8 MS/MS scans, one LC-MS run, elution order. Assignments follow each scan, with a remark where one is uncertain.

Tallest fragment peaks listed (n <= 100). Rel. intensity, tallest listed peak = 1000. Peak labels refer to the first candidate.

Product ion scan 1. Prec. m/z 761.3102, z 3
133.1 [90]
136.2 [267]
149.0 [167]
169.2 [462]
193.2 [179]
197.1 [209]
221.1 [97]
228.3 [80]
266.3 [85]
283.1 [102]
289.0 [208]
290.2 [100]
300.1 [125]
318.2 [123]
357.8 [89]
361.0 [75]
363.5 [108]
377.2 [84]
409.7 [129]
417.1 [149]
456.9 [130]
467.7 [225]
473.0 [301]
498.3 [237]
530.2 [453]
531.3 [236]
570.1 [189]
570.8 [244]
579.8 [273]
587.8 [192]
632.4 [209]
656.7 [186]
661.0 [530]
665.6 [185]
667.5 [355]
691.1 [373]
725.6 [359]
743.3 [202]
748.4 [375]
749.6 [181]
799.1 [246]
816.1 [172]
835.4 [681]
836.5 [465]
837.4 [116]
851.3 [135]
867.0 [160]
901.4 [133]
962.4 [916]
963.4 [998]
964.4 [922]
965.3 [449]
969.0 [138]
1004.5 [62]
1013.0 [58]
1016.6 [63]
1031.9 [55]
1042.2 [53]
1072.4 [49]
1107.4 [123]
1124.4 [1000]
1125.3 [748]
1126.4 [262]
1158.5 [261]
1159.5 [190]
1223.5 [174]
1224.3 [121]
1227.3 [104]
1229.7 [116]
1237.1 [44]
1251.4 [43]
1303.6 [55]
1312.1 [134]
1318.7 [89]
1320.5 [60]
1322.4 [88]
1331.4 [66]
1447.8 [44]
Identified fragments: y3 = 289.0 | y5 = 531.3 | y5++ = 266.3 | y6 = 691.1 | y7 = 748.4 | y8 = 835.4 | y9 = 964.4 | y10 = 1124.4 | y11 = 1223.5 | y12 = 1320.5 | y12++ = 661.0 | y19++ = 1031.9 | b2 = 221.1 | b9 = 962.4 | b10++ = 530.2 | b11 = 1158.5 | b11++ = 579.8 | y10-NH3 = 1107.4 | y12-NH3 = 1303.6 | b11-H2O++ = 570.8 | imm(Y) = 136.2 | y7 iso1 = 749.6 | y8 iso1 = 836.5 | y9 iso1 = 965.3 | y10 iso1 = 1125.3 | b11 iso1 = 1159.5 | y11 iso1 = 1224.3
Top hit: GYTGTHC(+57.02)GQPVC(+57.02)ESGC(+57.02)QNGGR
Confidence in the match: 0.99
Other possibilities: none close

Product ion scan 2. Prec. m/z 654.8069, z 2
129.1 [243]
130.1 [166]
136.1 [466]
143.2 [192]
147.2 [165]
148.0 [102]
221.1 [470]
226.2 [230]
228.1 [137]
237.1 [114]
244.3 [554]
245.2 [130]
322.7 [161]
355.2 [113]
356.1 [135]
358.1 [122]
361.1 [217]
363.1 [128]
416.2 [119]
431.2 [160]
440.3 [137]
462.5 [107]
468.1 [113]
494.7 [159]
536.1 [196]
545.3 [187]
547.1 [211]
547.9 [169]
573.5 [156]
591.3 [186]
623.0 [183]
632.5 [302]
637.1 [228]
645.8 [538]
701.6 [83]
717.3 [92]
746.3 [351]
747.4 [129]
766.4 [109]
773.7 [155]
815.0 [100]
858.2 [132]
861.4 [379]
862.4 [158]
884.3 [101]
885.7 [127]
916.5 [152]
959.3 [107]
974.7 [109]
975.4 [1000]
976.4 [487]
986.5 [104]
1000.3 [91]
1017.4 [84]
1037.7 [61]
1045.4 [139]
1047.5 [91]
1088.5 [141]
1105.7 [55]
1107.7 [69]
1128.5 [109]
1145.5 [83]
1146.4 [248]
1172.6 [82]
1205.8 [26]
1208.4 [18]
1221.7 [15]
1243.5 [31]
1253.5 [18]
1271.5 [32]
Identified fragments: y1 = 147.2 | y2 = 244.3 | y6 = 632.5 | y7 = 746.3 | y8 = 861.4 | y9 = 975.4 | y10 = 1088.5 | y11++ = 573.5 | b2 = 221.1 | y1-H2O = 129.1 | y2-H2O = 226.2 | y3-H2O = 355.2 | y11-NH3 = 1128.5 | b4-NH3 = 431.2 | b7-NH3 = 717.3 | b10-H2O = 1047.5 | y11 or b11-NH3 = 1145.5 | parent-H2O++ = 645.8 | y7 iso1 = 747.4 | y8 iso1 = 862.4 | y9 iso1 = 976.4
Top hit: YGINDNGTTEPK
Confidence in the match: 0.99
Other possibilities: none close

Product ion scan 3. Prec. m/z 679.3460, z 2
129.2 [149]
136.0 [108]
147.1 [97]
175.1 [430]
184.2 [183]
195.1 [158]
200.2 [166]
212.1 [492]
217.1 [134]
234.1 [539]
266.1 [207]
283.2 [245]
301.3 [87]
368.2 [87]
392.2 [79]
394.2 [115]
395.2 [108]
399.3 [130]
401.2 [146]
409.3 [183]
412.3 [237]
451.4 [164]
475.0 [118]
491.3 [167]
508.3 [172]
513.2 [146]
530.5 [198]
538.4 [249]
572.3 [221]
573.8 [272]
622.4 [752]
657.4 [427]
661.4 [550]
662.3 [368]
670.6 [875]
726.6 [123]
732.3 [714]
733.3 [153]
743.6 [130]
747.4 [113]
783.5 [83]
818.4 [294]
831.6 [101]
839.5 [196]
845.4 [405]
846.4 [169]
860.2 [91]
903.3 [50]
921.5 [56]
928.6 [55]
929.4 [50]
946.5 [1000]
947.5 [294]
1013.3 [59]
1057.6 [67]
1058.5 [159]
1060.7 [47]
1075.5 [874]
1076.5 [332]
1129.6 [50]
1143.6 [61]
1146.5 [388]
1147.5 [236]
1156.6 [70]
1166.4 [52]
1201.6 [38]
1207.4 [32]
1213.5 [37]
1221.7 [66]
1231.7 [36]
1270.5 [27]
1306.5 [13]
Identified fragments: y1 = 175.1 | y3 = 409.3 | y4 = 508.3 | y6 = 732.3 | y7 = 845.4 | y8 = 946.5 | y9 = 1075.5 | y9++ = 538.4 | y10 = 1146.5 | y10++ = 573.8 | y11++ = 622.4 | b2 = 212.1 | b3 = 283.2 | b4 = 412.3 | b5 = 513.2 | y3-NH3 = 392.2 | y4-NH3 = 491.3 | y9-H2O = 1057.6 | y9-NH3 = 1058.5 | y10-NH3 = 1129.6 | b2-NH3 = 195.1 | b3-NH3 = 266.1 | b4-H2O = 394.2 | b11-NH3 = 1166.4 | a2 = 184.2 | a9 = 921.5 | parent-H2O++ = 670.6 | imm(Y) = 136.0 | y6 iso1 = 733.3 | y7 iso1 = 846.4 | y8 iso1 = 947.5 | y9 iso1 = 1076.5 | y10 iso1 = 1147.5
Top hit: NPAETISHVAYR
Confidence in the match: 0.99
Other possibilities: none close

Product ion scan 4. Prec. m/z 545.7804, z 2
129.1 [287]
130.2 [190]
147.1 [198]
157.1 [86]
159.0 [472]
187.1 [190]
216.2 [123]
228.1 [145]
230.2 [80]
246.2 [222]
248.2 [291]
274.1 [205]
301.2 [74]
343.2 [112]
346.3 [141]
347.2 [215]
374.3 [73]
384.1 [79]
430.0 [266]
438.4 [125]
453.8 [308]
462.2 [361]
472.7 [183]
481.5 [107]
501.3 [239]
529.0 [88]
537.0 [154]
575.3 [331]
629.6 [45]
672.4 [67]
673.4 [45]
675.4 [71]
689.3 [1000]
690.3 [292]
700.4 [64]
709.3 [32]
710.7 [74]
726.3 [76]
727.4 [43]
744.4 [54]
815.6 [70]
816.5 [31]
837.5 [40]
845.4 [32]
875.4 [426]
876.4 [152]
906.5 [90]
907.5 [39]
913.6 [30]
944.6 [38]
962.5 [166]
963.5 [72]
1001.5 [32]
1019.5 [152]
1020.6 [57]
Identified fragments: y1 = 147.1 | y2 = 248.2 | y3 = 347.2 | y4 = 462.2 | y5 = 575.3 | y6 = 689.3 | y7 = 875.4 | y7++ = 438.4 | y8 = 962.5 | y9 = 1019.5 | b2 = 129.1 | b3 = 216.2 | b7 = 744.4 | y2-H2O = 230.2 | y6-NH3 = 672.4 | y9-H2O = 1001.5 | y9-H2O++ = 501.3 | b4-H2O = 384.1 | b7-H2O = 726.3 | a4 = 374.3 | parent-H2O++ = 537.0 | imm(W) = 159.0 | y6 iso1 = 690.3 | y7 iso1 = 876.4 | y8 iso1 = 963.5 | y9 iso1 = 1020.6
Top hit: AGSWNIDVTK
Confidence in the match: 0.99
Other possibilities: none close

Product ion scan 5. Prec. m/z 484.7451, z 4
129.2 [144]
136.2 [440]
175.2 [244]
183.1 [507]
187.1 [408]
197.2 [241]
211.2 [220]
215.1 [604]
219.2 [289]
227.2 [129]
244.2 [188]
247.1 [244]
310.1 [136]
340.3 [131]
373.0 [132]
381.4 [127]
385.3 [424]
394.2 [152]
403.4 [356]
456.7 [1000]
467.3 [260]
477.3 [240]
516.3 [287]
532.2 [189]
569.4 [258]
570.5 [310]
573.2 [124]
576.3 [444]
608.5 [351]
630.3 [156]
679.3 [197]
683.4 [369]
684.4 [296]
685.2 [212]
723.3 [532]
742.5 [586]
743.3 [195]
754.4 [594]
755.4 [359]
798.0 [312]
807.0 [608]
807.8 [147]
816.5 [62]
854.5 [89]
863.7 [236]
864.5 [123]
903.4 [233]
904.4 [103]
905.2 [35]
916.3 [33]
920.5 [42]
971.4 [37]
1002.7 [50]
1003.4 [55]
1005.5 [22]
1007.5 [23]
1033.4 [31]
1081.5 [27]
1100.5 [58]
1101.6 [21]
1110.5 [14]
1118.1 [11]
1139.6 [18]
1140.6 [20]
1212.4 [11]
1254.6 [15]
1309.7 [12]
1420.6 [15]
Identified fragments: y1 = 175.2 | y3 = 403.4 | y4 = 516.3 | y5 = 679.3 | y5++ = 340.3 | y6 = 816.5 | y7 = 903.4 | y8 = 1002.7 | y9 = 1139.6 | y9++ = 570.5 | y10 = 1254.6 | y13++ = 742.5 | y14++ = 807.0 | y15++ = 863.7 | y15+++ = 576.3 | y16+++ = 608.5 | b2 = 211.2 | b4++ = 227.2 | b10 = 1033.4 | b13 = 1420.6 | y15-H2O++ = 854.5 | a2 = 183.1 | imm(Y) = 136.2 | y7 iso1 = 904.4
Top hit: IPLEDGGDHVSHYIVER
Confidence in the match: 0.99
Other possibilities: none close

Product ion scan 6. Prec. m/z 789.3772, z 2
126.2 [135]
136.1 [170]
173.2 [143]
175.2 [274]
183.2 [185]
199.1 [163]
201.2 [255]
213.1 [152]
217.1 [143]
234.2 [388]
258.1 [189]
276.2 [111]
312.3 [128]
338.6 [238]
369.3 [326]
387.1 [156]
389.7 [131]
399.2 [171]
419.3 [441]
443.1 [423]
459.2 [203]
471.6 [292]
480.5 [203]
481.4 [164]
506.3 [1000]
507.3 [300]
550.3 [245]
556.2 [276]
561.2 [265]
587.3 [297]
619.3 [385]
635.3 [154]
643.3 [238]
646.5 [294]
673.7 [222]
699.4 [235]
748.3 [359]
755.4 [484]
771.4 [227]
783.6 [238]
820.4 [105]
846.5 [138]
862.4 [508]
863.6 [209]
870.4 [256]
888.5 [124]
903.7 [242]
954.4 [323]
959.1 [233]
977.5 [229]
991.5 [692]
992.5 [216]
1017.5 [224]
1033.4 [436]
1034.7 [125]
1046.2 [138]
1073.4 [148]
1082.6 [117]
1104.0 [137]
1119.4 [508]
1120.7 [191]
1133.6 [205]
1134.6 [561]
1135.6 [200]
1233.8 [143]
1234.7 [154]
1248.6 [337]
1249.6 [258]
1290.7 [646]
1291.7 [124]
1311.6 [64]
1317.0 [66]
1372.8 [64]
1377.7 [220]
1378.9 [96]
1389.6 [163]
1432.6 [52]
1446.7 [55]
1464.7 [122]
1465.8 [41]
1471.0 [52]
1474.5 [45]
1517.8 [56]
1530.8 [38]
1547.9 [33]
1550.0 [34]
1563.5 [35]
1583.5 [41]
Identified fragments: y1 = 175.2 | y3 = 419.3 | y4 = 506.3 | y5 = 619.3 | y6 = 748.3 | y7 = 862.4 | y8 = 991.5 | y9 = 1119.4 | y10 = 1248.6 | y11 = 1377.7 | y12 = 1464.7 | b2 = 201.2 | b4 = 459.2 | b5 = 587.3 | y12-H2O = 1446.7 | b2-H2O = 183.2 | a2 = 173.2 | y4 iso1 = 507.3 | y7 iso1 = 863.6 | y8 iso1 = 992.5 | y10 iso1 = 1249.6 | y11 iso1 = 1378.9 | y12 iso1 = 1465.8
Top hit: LSEEQENEISPFR
Confidence in the match: 0.99
Other possibilities: none close

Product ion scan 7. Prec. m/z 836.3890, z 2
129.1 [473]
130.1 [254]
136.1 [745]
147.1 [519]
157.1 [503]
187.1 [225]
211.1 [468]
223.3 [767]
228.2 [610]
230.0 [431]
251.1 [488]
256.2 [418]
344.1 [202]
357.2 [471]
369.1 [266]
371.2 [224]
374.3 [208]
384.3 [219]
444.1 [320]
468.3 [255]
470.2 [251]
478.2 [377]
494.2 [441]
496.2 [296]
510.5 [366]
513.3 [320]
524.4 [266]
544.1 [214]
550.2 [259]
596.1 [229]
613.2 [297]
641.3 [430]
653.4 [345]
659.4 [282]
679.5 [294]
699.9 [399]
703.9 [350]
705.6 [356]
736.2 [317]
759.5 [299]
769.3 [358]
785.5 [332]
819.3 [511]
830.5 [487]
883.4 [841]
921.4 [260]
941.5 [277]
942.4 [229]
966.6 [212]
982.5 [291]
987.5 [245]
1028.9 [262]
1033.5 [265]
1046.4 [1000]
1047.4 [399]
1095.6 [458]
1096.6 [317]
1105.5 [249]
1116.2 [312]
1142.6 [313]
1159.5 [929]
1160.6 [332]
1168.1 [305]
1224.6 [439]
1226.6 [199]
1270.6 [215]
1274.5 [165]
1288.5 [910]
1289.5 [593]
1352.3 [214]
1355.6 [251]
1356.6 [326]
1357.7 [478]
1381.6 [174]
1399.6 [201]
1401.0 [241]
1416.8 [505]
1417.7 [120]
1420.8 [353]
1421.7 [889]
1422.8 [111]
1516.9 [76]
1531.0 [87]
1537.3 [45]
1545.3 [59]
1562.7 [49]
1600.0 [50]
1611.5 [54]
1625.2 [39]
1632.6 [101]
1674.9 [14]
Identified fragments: y1 = 147.1 | y4 = 494.2 | y5 = 641.3 | y6 = 769.3 | y7 = 883.4 | y8 = 1046.4 | y9 = 1159.5 | y10 = 1288.5 | y11 = 1416.8 | b2 = 157.1 | b3 = 256.2 | b4 = 384.3 | b5 = 513.3 | y10-H2O = 1270.6 | y11-NH3 = 1399.6 | b5-NH3 = 496.2 | a2 = 129.1 | a3 = 228.2 | imm(Y) = 136.1 | y8 iso1 = 1047.4 | y9 iso1 = 1160.6 | y10 iso1 = 1289.5 | y11 iso1 = 1417.7
Top hit: GVVQELYNQM(+15.99)SMEK
Confidence in the match: 0.55
Other possibilities: GVVQELYNQMSM(+15.99)EK 0.40
Localization is not certain.

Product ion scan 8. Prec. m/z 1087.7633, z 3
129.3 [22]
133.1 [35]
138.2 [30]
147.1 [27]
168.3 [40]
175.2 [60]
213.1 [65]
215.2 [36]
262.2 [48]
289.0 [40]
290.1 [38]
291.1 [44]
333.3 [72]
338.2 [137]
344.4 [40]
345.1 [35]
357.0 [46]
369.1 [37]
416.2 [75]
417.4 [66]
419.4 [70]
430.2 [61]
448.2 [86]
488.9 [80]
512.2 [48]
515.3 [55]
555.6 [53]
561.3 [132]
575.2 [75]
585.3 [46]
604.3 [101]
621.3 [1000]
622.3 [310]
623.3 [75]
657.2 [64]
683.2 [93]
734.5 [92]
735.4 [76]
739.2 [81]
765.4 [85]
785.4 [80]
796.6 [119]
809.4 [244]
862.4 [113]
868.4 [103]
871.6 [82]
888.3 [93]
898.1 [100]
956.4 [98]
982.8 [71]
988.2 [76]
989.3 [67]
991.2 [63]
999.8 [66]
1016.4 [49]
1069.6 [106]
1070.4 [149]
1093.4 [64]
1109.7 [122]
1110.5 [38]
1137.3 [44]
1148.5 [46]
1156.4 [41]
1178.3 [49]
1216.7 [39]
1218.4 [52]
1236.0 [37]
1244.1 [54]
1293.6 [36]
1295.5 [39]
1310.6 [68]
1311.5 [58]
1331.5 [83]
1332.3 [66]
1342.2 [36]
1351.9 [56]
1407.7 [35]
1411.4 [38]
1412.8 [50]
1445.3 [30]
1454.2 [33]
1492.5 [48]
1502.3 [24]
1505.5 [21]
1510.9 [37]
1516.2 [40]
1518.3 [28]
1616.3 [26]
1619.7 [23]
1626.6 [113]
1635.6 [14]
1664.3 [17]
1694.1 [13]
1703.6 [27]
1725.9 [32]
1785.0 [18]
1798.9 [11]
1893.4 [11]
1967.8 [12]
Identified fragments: y1 = 175.2 | y2 = 338.2 | y5 = 621.3 | y6 = 734.5 | y9 = 1109.7 | y14 = 1626.6 | y22++ = 1293.6 | b2 = 262.2 | b3 = 333.3 | b4 = 448.2 | b5 = 561.3 | b11 = 1310.6 | b14 = 1635.6 | b15++ = 898.1 | b17 = 1967.8 | y5-NH3 = 604.3 | b4-H2O = 430.2 | b14-H2O++ = 809.4 | y5 iso1 = 622.3 | b11 iso1 = 1311.5
Top hit: TC(+57.02)ADIDEC(+57.02)EDTPDIC(+57.02)DGGQC(+57.02)TNIPGEYR
Confidence in the match: 0.99
Other possibilities: none close

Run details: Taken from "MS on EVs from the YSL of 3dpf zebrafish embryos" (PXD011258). The analysed material came from Danio rerio. Sample details: material: extracellular vesicles. Protein cleavage by trypsin. Instrument and fragmentation method: LTQ Orbitrap, HCD. MS2 resolution: low (0.5 m/z tolerance).